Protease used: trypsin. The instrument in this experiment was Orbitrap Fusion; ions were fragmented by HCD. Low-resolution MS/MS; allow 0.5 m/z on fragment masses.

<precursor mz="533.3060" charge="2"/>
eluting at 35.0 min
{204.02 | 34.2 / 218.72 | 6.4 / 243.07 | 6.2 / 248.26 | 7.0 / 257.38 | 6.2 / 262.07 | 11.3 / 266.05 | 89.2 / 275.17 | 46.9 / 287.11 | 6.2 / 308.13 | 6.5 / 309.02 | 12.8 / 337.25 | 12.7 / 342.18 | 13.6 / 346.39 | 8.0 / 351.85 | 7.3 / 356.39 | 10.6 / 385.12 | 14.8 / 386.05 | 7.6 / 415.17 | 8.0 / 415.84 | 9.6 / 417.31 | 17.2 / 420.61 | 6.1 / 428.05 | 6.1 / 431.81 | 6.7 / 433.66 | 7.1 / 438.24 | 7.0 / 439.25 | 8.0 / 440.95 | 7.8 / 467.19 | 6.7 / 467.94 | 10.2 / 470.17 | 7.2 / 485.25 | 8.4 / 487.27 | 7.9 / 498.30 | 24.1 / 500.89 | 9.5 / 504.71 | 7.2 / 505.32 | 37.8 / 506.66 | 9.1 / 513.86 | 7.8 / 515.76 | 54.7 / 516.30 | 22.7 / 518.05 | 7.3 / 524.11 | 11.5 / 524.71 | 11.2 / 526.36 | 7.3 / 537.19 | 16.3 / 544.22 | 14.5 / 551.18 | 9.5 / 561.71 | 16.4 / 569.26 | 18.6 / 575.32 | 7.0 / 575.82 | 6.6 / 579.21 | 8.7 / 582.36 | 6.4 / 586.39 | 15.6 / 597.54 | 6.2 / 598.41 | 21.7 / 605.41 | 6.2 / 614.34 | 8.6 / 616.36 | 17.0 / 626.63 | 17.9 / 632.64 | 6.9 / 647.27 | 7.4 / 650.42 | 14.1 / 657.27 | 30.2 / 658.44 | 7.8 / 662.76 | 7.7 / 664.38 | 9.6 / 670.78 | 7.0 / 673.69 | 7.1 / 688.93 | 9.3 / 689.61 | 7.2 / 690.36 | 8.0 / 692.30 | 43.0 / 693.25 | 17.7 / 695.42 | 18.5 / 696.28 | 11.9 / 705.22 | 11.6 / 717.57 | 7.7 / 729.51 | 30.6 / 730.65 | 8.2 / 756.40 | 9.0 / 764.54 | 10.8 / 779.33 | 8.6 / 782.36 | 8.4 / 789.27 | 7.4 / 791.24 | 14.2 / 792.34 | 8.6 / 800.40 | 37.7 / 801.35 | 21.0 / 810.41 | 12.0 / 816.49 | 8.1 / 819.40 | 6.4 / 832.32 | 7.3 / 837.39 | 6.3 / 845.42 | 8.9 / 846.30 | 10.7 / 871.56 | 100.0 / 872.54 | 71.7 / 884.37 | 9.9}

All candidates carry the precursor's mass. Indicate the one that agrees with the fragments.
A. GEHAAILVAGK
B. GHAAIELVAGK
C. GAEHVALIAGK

B: GHAAIELVAGK. Matched b and y ions by option: 9 for A, 16 for B and 7 for C.

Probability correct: 99%
Marked peaks:
871.56: y9
266.05: b3
872.54: y9 isotope
275.17: y3
692.30: b7
800.40: y8
204.02: y2
729.51: y7
801.35: y8 isotope
693.25: b7 isotope
616.36: y6
337.25: b4
579.21: b6
730.65: y7 isotope
487.27: y5